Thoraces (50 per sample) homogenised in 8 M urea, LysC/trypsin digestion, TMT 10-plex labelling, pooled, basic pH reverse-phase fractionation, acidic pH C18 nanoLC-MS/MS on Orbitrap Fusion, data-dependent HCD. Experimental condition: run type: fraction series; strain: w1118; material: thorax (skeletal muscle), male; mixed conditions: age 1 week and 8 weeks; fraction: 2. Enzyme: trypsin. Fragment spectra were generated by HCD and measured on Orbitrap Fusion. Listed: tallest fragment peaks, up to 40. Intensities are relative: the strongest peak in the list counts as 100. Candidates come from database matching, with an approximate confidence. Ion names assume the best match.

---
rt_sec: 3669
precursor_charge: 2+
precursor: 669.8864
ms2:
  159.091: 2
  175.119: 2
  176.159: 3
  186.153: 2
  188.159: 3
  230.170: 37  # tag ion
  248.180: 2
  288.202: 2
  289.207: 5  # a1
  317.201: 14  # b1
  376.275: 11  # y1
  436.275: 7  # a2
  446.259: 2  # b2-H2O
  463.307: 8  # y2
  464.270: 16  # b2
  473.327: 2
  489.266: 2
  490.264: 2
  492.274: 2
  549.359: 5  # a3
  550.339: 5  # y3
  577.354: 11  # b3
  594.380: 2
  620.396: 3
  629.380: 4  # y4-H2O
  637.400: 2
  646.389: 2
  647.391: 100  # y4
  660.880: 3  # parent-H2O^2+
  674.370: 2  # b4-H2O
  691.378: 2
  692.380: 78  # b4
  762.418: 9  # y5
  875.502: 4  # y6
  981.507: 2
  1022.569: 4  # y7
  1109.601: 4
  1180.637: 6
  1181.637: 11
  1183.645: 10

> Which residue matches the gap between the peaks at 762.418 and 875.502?
Here the gap is 113.084, a match for leucine or isoleucine (L/I) with its residue mass of 113.084.

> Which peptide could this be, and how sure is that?
(tmt)-SFLDPSSK(tmt)
Assignment confidence: near certain

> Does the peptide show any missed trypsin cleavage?
Missed cleavages: none.

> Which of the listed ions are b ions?
b1, b2, b3 and b4.

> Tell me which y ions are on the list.
y1, y2, y3, y4, y5, y6 and y7.